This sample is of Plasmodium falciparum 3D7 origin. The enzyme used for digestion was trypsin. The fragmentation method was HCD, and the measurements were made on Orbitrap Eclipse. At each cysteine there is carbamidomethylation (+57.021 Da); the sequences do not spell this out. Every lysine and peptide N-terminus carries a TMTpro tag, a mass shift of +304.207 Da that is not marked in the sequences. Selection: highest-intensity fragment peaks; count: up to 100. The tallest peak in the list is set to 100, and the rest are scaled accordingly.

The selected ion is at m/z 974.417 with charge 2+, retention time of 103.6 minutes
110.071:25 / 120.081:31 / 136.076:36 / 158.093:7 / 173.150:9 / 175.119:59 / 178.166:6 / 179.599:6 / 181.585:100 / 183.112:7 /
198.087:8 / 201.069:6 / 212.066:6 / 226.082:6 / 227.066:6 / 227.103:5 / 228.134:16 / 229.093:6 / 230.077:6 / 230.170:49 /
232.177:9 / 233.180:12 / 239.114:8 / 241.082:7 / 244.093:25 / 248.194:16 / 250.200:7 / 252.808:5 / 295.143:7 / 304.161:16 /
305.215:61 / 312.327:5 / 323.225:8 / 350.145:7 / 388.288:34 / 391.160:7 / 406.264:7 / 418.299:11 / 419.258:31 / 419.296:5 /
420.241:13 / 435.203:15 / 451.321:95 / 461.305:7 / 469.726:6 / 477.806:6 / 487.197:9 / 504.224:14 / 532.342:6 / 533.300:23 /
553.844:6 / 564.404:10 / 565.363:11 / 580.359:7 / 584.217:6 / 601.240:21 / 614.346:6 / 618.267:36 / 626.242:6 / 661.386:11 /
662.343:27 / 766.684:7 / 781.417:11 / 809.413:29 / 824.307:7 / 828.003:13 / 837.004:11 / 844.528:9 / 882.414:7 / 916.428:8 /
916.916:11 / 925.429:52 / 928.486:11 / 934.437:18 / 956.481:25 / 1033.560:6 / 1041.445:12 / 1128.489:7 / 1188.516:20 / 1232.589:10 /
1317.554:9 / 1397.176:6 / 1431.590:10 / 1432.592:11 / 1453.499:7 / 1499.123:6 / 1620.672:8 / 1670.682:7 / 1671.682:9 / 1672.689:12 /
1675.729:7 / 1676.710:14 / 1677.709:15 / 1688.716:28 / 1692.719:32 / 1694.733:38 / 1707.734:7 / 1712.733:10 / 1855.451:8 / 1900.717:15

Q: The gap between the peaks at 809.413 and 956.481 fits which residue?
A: For a gap of 147.068, the match is phenylalanine (F), with residue mass 147.068.

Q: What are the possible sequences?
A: NNEFFFENS[Phospho]MER (prob. 99%)

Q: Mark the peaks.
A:
mz,ion
175.119,y1
304.161,y2
435.203,y3
419.258,b1
533.300,b2
662.343,b3
809.413,b4
956.481,b5
1232.589,b7
158.093,y1-17
504.224,y4-98
618.267,y5-98
1041.445,y8-98
1188.516,y9-98
1317.554,y10-98
1431.590,y11-98
1675.729,b11-98
781.417,a4
928.486,a5
925.429,precursor-98^2
391.160,internal NEF
120.081,Imm-F
305.215,intact tag
1432.592,y11-98 isotope

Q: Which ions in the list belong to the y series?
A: y1, y2 and y3.

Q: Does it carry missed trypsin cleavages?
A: There are none.

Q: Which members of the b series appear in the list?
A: b1, b2, b3, b4, b5 and b7.